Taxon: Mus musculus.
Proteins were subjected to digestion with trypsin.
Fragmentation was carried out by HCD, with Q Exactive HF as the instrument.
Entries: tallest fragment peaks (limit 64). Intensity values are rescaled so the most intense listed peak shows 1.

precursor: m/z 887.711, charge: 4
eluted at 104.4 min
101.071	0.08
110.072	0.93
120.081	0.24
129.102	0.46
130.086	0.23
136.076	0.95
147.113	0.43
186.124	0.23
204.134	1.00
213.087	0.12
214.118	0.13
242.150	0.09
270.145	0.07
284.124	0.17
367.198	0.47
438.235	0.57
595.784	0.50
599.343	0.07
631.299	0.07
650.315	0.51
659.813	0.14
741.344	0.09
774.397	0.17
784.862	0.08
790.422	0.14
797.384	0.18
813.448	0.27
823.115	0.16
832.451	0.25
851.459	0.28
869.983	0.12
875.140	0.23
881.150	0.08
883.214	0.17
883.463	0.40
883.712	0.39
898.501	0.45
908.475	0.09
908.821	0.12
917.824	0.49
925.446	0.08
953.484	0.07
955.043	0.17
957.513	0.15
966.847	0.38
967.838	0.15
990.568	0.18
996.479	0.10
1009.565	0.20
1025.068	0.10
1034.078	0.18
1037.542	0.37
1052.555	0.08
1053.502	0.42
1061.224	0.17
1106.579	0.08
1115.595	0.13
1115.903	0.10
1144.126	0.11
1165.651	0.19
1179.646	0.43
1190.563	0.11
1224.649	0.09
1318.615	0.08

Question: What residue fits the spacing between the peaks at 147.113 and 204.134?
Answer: The distance between the peaks is 57.021, which fits the residue mass of glycine (G), 57.021.

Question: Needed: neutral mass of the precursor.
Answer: Taking the proton mass 1.00728 off the m/z and then multiplying by 4 gives 3546.815 Da.

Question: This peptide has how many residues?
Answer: The peptide has 37 residues.

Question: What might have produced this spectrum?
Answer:
1. [+42.0106]-AGVGAAFRRLGALSGAGALGLASYGAHGAQFPDAYGK [firm, 99%]

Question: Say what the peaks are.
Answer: 147.113 [y(1)+], 204.134 [y(2)+], 367.198 [y(3)+], 438.235 [y(4)+], 650.315 [y(6)+], 797.384 [y(7)+], 925.446 [y(8)+], 996.479 [y(9)+], 1053.502 [y(10)+], 1190.563 [y(11)+], 595.784 [y(11)++], 631.299 [y(12)++], 1318.615 [y(13)+], 659.813 [y(13)++], 741.344 [y(14)++], 784.862 [y(15)++], 270.145 [b(3)+], 813.448 [b(18)++], 869.983 [b(19)++], 898.501 [b(20)++], 599.343 [b(20)+++], 955.043 [b(21)++], 990.568 [b(22)++], 1034.078 [b(23)++], 1115.595 [b(24)++], 1144.126 [b(25)++], 1179.646 [b(26)++], 832.451 [b(27)+++], 851.459 [b(28)+++], 875.140 [b(29)+++], 917.824 [b(30)+++], 966.847 [b(31)+++], 1037.542 [b(33)+++], 1061.224 [b(34)+++], 129.102 [y(1)-H2O+], 130.086 [y(1)-NH3+], 186.124 [y(2)-H2O+], 1025.068 [b(23)-H2O++], 242.150 [a(3)+], 883.214 [precursor-H2O++++], 883.463 [precursor-NH3++++], 213.087 [internal-PD], 214.118 [internal-GVG], 284.124 [internal-PDA], 101.071 [imm Q], 110.072 [imm H], 120.081 [imm F], 136.076 [imm Y], 883.712 [precursor-NH3++++ M+1]

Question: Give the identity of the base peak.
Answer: mz=204.134; ion=y(2)+; description=the last 2 residues (GK), charge 1+

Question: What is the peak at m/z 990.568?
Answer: The annotation at m/z 990.568 is b(22)++, which stands for the first 22 residues (AGVGAAFRRLGALSGAGALGLA), charge 2+.

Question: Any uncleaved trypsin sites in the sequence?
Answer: n = 2; after R8 and R9.

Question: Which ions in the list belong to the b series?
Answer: b3, b18, b19, b20, b21, b22, b23, b24, b25, b26, b27, b28, b29, b30, b31, b33 and b34.